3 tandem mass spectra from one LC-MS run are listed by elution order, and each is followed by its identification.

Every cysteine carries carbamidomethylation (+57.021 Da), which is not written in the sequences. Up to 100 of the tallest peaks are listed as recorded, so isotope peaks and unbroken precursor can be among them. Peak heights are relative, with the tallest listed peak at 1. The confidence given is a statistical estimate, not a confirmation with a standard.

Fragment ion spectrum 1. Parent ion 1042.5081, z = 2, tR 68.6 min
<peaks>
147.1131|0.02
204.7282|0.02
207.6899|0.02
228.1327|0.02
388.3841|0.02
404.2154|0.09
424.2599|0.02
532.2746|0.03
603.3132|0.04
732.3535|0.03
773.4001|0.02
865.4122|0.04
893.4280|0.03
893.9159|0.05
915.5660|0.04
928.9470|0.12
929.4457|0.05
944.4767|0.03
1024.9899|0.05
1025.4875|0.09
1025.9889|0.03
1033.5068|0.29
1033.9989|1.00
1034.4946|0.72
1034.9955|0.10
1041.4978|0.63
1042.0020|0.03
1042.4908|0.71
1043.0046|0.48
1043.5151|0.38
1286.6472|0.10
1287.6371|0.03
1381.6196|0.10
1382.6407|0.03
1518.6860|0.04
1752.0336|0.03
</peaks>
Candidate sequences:
1. QVAGPLHSNGVEYEAQGAEK 0.90
Cleavages seen: 9 of 19; Precursor neutral mass: 2083.002 Da
Interpreted peaks:
y1	147.11
y4	404.22
y5	532.27
y6	603.31
y7	732.35
y13	1381.62
y14	1518.69
y17^2	893.43
y18^2	928.95
b2	228.13
b8-NH3	773.40
parent-H2O^2	1033.51
parent-NH3^2	1034.00
y18^2+i	929.45
parent-NH3^2+i	1034.49
parent-NH3^2+2i	1035.00

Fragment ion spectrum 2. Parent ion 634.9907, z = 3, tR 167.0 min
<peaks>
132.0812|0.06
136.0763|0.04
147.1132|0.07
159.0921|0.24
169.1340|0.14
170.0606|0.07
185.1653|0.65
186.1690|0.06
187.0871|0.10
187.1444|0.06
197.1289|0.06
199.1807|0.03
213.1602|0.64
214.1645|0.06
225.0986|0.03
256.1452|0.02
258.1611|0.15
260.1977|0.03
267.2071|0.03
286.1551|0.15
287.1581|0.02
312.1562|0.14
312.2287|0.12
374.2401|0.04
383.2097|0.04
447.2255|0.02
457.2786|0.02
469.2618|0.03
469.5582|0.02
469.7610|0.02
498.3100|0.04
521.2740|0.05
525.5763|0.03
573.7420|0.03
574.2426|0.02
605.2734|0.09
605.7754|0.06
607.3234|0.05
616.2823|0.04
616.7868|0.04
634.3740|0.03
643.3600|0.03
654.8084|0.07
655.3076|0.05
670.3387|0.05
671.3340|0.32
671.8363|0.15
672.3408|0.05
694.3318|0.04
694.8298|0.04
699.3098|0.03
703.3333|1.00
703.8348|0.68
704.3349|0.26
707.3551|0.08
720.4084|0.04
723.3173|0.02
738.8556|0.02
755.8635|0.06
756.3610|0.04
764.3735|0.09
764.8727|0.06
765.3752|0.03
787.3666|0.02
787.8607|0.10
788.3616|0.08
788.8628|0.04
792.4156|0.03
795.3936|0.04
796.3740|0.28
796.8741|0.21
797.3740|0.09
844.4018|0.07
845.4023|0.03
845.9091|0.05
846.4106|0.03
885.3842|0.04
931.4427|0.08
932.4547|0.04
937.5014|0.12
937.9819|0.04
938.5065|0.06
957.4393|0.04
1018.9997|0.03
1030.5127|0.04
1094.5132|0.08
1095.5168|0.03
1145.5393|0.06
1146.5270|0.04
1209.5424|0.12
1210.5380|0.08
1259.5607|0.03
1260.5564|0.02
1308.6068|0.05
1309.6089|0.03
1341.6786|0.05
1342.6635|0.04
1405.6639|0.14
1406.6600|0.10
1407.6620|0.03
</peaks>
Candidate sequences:
1. VLVWPVDYSHWM(+15.99)NIK 0.99
Cleavages seen: 12 of 14; Precursor neutral mass: 1901.950 Da
Interpreted peaks:
y1	147.11
y2	260.20
y3	374.24
y4	521.27
y5	707.36
y7	931.44
y8	1094.51
y9	1209.54
y9^2	605.27
y10	1308.61
y10^2	654.81
y11	1405.66
y11^2	703.33
y12^2	796.37
y13^2	845.91
b2	213.16
b3	312.23
b4	498.31
y4-CH4SO	457.28
y5-CH4SO	643.36
y8-CH4SO	1030.51
y9-CH4SO	1145.54
y11-CH4SO^2	671.33
y11-H2O^2	694.33
y12-CH4SO^2	764.37
y12-H2O^2	787.37
y12-NH3^2	787.86
a2	185.17
internal PV-CO	169.13
internal PV	197.13
internal SH	225.10
internal VW-CO	258.16
internal VW	286.16
internal PVD	312.16
internal VWP	383.21
internal YSHW	574.24
internal PVDYSH	699.31
imm. Y	136.08
imm. W	159.09
a2+i	186.17
b2+i	214.16
internal VW+i	287.16
y9^2+i	605.78
y10^2+i	655.31
y11-CH4SO^2+i	671.84
y11-CH4SO^2+2i	672.34
y11-H2O^2+i	694.83
y11^2+i	703.83
y11^2+2i	704.33
y12-CH4SO^2+i	764.87
y12-CH4SO^2+2i	765.38
y12-NH3^2+i	788.36
y12-NH3^2+2i	788.86
y12^2+i	796.87
y12^2+2i	797.37
y13^2+i	846.41
y8+i	1095.52
y9+i	1210.54
y10+i	1309.61
y11+i	1406.66
y11+2i	1407.66

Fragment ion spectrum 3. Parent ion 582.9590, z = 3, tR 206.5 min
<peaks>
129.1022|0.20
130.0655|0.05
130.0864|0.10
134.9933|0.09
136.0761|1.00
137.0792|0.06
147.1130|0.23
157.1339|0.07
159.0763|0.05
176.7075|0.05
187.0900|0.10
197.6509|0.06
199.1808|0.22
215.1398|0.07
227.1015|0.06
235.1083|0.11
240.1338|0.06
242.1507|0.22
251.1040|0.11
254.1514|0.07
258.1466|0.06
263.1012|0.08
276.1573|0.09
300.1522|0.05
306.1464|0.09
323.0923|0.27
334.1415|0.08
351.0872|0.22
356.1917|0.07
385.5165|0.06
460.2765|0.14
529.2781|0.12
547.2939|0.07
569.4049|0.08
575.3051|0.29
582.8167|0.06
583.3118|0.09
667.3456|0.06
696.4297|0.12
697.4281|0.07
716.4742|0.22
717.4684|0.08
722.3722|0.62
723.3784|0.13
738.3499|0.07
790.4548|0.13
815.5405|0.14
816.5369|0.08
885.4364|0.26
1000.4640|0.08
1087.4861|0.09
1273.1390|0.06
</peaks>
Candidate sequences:
1. IQFGTLSDYFDALEK 0.99
Cleavages seen: 10 of 14; Precursor neutral mass: 1745.855 Da
Interpreted peaks:
y1	147.11
y2	276.16
y4	460.28
y5	575.31
y6	722.37
y7	885.44
y8	1000.46
y9	1087.49
b2	242.15
b5	547.29
y1-H2O	129.10
y1-NH3	130.09
y2-H2O	258.15
b5-H2O	529.28
internal GT	159.08
internal TL	215.14
internal FD-CO	235.11
internal FD	263.10
internal FGT	306.15
internal FDA	334.14
imm. Y	136.08
imm. Y+i	137.08
y6+i	723.38

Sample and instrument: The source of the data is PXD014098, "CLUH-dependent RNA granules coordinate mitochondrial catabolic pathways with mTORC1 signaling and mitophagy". Sample: Mus musculus. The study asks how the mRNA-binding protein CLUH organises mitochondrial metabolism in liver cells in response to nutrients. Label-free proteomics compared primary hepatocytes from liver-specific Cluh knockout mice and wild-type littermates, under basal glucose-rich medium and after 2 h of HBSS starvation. Experimental condition: material: primary hepatocytes; genotype: liver-specific Cluh knockout. The protein sample was treated with trypsin for digestion. Setup: Q Exactive, HCD.